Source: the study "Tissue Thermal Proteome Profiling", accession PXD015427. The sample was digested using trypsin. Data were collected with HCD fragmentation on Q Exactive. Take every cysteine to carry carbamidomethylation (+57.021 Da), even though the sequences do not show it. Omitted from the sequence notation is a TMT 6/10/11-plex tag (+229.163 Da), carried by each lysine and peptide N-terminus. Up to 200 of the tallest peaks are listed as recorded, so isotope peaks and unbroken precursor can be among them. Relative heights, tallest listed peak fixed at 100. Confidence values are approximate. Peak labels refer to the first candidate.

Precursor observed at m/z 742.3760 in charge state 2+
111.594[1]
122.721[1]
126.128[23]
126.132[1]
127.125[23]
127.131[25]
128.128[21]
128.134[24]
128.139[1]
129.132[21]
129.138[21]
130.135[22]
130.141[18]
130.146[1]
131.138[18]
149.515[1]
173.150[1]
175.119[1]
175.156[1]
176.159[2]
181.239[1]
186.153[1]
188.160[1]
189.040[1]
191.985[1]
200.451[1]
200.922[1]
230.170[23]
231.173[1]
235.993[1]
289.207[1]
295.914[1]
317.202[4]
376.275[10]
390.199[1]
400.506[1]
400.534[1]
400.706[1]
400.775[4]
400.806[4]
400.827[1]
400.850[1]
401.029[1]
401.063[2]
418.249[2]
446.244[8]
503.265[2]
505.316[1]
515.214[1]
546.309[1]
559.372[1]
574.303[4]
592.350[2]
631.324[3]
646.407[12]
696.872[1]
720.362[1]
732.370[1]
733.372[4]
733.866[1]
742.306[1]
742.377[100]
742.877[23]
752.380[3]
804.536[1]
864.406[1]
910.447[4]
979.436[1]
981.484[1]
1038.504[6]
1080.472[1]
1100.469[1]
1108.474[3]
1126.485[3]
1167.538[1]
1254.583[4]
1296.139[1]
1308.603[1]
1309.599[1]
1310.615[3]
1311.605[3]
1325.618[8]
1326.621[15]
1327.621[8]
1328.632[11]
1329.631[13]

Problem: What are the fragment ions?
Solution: 376.28 y1; 505.32 y2; 592.35 y3; 752.38 y4; 910.45 y6; 981.48 y7; 1038.50 y8; 1167.54 y9; 317.20 b1; 446.24 b2; 503.27 b3; 574.30 b4; 631.32 b5; 732.37 b6; 979.44 b8; 1108.47 b9; 289.21 a1; 418.25 a2; 546.31 a4; 733.37 precursor-H2O++; 742.38 precursor++; 230.17 tag ion; 126.13 tag reporter; 126.13 tag reporter; 127.13 tag reporter; 127.13 tag reporter; 128.13 tag reporter; 128.13 tag reporter; 128.14 tag reporter; 129.13 tag reporter; 129.14 tag reporter; 130.14 tag reporter; 130.14 tag reporter; 130.15 tag reporter; 131.14 tag reporter; 231.17 tag ion isotope; 742.88 precursor++ isotope

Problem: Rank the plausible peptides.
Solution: SEGAGTCSEK [high]

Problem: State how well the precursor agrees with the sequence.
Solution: The theoretical m/z is 742.3768, which gives an error of -1.0 ppm.